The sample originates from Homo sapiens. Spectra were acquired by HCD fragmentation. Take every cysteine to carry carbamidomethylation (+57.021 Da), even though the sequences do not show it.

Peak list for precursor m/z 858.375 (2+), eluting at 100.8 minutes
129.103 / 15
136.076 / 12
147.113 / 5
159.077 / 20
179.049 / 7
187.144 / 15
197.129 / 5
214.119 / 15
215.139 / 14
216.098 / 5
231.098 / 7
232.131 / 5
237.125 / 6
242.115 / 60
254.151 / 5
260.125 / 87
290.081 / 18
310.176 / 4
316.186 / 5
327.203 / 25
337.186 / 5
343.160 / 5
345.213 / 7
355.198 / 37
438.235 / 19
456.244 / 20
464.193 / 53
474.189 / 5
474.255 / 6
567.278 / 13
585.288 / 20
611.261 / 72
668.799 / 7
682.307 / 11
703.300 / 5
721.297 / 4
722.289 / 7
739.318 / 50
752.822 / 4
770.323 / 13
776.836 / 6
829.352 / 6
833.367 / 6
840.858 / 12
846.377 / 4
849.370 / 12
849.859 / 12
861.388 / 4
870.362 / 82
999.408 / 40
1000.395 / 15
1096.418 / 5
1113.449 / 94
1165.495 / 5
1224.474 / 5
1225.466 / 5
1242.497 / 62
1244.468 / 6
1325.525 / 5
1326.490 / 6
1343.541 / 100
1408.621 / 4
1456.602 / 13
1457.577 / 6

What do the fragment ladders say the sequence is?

Precursor record: m/z 858.375 | charge 2+ | neutral mass 1714.735 Da.

y ladder as read from the C-terminus, with water plus a proton (19.018) as the base:
y1 179.049: +160.031 = C(+57.02)
y3 464.193: +285.144 = possibly E + R, or V + W
y4 611.261: +147.068 = F
y5 739.318: +128.057 = Q
y6 870.362: +131.044 = M
y7 999.408: +129.046 = E
y8 1113.449: +114.041 = N
y9 1242.497: +129.048 = E
y10 1343.541: +101.044 = T
From the last y ion up to MH+: 372.20 = a stretch of undetermined residues

b ladder, starting at 1.007 for a proton, read from the N-terminus:
b2 159.077: +158.070 = possibly A + S, or G + T
b3 260.125: +101.048 = T
b5 474.255: +214.130 = possibly L/I + T
b? 846.377: +372.122 = a stretch of undetermined residues

Across the two ladders, b 260.125 to the complement of y 1343.541: 113.08 = L/I

Sequence with mass gaps: [158.070]TLTENEMQF[285.144]C. L is written for L/I.

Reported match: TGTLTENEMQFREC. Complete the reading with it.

158.070: TG, 158.069 by calculation
285.144: RE, 285.144 by calculation
Its calculated mass is 1714.729 Da, and the precursor gives 1714.735.

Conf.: 99%
Identified fragments:
b2: 159.077
y1: 179.049
internal-TL-CO: 187.144
internal-TL-H2O: 197.129
internal-TL: 215.139
internal-TE: 231.098
a3: 232.131
b3-H2O: 242.115
b3: 260.125
y2-H2O: 290.081
internal-TLT: 316.186
b4-H2O: 355.198
b5-H2O: 456.244
y3: 464.193
b5: 474.255
b6-H2O: 585.288
y4: 611.261
y5-NH3: 722.289
y5: 739.318
y12-H2O++: 770.323
b8-NH3: 829.352
b8: 846.377
parent-H2O++: 849.370
parent-NH3++: 849.859
y6: 870.362
y7: 999.408
y8-NH3: 1096.418
y8: 1113.449
y9-H2O: 1224.474
y9-NH3: 1225.466
y9: 1242.497
y10-H2O: 1325.525
y10: 1343.541